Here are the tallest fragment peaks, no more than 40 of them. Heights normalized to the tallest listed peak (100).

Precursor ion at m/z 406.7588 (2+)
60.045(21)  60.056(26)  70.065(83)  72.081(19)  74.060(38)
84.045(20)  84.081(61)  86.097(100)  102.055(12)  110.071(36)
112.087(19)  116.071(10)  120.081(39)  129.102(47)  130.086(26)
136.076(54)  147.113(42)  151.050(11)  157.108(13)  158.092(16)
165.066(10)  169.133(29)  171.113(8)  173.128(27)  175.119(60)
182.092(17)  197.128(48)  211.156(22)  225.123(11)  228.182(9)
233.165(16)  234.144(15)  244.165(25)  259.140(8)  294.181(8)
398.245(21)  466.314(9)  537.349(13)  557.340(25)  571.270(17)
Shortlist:
1. RVPLATR (0.95)
Formula: C35H65N13O9
Matched intensity: 40%
Bonds covered: 4 of 6
Species: Saccharomyces cerevisiae
Measured neutral mass: 811.503 Da
Ions assigned: [(70.065, "imm P"), (72.081, "imm V"), (74.060, "imm T"), (86.097, "imm L/I"), (112.087, "imm R-NH3"), (157.108, "y1-H2O"), (158.092, "y1-NH3"), (175.119, "y1"), (228.182, "a2"), (259.140, "y2-NH3"), (398.245, "precursor-NH3++"), (466.314, "b4"), (537.349, "b5"), (557.340, "y5")]

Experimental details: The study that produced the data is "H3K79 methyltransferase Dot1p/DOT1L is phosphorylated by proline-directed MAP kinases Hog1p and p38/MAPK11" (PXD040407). The material is from Saccharomyces cerevisiae. Sample details: material: purified Dot1p protein (gel band). Protease for the digest: trypsin. Instrument for these spectra: Q Exactive HF.